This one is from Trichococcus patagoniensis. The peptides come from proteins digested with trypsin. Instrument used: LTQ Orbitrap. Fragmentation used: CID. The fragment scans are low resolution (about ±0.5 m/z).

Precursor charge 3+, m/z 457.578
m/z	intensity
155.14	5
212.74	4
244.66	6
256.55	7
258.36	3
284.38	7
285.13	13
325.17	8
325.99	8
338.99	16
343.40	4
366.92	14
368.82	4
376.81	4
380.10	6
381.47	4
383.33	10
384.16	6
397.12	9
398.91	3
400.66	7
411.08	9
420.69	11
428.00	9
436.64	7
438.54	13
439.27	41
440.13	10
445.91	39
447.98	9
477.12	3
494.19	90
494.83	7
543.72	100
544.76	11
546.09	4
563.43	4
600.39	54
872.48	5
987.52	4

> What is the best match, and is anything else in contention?
GNIVDLVNHSFR (secure, 99%)

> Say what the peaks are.
155.14 b2-NH3, 285.13 b3, 380.10 y6^2, 400.66 y10^3, 428.00 y7-H2O^2, 436.64 y7^2, 438.54 y11^3, 494.19 y8^2, 543.72 y9^2, 546.09 y4, 600.39 y10^2, 872.48 y7, 987.52 y8

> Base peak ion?
m/z: 543.72 | Ion: y9^2 | Description: the last 9 residues (VDLVNHSFR), charge 2+

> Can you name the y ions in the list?
y4, y6, y7, y8, y9, y10 and y11.

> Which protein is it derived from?
Pseudouridine synthase (C8U37_11830, A0A2T5IEI8), residues 80 to 91.